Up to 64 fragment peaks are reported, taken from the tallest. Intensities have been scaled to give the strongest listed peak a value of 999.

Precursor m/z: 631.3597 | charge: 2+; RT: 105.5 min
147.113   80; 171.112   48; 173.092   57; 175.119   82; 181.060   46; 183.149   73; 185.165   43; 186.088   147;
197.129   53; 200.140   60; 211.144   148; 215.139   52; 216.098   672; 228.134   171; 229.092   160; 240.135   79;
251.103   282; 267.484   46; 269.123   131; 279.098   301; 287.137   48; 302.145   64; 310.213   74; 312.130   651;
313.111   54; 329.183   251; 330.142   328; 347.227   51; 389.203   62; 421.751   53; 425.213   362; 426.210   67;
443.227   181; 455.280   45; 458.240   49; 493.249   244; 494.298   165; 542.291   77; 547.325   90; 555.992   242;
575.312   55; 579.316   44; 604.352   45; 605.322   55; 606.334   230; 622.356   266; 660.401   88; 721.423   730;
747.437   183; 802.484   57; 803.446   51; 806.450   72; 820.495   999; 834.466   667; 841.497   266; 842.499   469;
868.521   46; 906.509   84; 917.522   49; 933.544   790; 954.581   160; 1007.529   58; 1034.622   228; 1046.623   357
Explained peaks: 147.113 [y1]; 347.227 [y3]; 494.298 [y4]; 604.352 [y5-H2O]; 605.322 [y5-NH3]; 622.356 [y5]; 721.423 [y6]; 802.484 [y7-H2O]; 820.495 [y7]; 1034.622 [y9]
Peptide matches:
1) (+42.01)-GQTLVVQFTVK (prob. 99%)
Mods: acetylation on the N-terminus | Molecular formula: C58H96N14O17 | Error: -2.3 ppm | Protein: Calreticulin (CALR, P27797) | Protein positions: 88-98 | Observed mass: 1260.705 Da

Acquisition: Taxon: Homo sapiens. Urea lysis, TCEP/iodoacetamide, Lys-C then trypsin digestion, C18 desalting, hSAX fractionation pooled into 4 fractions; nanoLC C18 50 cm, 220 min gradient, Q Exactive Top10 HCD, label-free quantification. The proteins were cleaved with trypsin. The experiment used HCD for fragmentation.